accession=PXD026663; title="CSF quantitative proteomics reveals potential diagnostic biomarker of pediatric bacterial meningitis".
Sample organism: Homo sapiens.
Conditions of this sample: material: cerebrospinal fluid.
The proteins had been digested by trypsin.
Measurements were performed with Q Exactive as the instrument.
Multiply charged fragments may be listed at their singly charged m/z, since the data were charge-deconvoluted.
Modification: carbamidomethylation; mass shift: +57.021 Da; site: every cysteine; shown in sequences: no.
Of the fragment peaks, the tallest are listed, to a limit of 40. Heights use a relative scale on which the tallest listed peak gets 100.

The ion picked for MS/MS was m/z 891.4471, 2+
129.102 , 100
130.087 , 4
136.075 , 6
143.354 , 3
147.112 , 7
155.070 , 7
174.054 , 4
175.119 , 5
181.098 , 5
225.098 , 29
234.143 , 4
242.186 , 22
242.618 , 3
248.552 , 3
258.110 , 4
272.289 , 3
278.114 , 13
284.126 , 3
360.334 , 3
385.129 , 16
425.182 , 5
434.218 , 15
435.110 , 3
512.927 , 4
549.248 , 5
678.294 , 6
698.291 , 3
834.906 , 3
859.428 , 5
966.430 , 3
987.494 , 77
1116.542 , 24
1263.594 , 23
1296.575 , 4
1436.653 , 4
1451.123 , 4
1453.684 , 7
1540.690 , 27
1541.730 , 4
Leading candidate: LKSW(kyn)FEPLVEDMQR (highly likely, 90%)
Modified residues: oxidation to kynurenine on W4 | Chemical formula: C80H124N20O24S | Precursor mass error: -1.2 ppm | Cleavages seen: 10 of 13 | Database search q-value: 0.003 | Source protein: Apolipoprotein E (APOE, P02649) | Location: 279-292 | Organism: Homo sapiens | Precursor neutral mass: 1780.880 Da | Order taken from the database: P7-V9, M12-Q13
Annotation: 175.119 (y1), 242.186 (b2), 278.114 (internal SW(kyn)), 425.182 (internal SW(kyn)F), 434.218 (y3), 549.248 (y4), 678.294 (y5), 834.906 (y13++), 987.494 (y8), 1116.542 (y9), 1263.594 (y10), 1436.653 (y11-NH3), 1453.684 (y11), 1540.690 (y12)